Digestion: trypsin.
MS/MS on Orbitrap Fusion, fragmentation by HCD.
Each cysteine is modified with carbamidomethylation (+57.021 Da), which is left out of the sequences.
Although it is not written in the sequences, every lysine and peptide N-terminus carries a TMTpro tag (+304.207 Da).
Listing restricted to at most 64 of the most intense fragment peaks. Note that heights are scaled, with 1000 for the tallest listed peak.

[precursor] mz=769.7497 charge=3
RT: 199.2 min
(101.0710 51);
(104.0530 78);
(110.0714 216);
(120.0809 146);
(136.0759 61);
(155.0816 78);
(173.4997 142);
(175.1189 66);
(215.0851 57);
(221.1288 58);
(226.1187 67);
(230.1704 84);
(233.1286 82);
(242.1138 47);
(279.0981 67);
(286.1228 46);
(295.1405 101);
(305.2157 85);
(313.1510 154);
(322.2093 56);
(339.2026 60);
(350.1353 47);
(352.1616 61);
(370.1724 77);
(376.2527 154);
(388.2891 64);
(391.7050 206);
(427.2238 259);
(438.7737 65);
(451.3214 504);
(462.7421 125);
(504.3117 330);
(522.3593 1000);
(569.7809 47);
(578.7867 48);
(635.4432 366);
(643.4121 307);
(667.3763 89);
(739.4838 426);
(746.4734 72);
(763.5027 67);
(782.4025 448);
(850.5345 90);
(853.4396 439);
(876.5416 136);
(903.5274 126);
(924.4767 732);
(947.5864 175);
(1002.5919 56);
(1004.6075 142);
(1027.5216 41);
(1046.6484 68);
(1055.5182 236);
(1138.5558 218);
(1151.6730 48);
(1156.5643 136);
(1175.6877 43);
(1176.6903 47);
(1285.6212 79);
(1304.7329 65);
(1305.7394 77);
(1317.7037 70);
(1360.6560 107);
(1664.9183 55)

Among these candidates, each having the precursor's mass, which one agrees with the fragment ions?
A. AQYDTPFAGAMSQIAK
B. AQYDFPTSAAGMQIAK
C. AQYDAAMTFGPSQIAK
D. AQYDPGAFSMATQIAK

C, which is AQYDAAMTFGPSQIAK. Matched b and y ions: 9 for A, 9 for B, 17 for C and 8 for D.

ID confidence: 99%
Assigned peaks: 451.3214: y1+, 522.3593: y2+, 635.4432: y3+, 763.5027: y4+, 850.5345: y5+, 947.5864: y6+, 1004.6075: y7+, 1151.6730: y8+, 376.2527: b1+, 504.3117: b2+, 667.3763: b3+, 782.4025: b4+, 853.4396: b5+, 924.4767: b6+, 1055.5182: b7+, 1156.5643: b8+, 1360.6560: b10+, 746.4734: y4-NH3+, 1138.5558: b8-H2O+, 1285.6212: b9-H2O+, 1027.5216: a7+, 155.0816: internal GP, 242.1138: internal GPS, 279.0981: internal YD, 295.1405: internal PSQ-H2O, 313.1510: internal PSQ, 350.1353: internal YDA, 370.1724: internal GPSQ, 101.0710: immonium Q, 104.0530: immonium M, 120.0809: immonium F, 136.0759: immonium Y, 305.2157: whole tag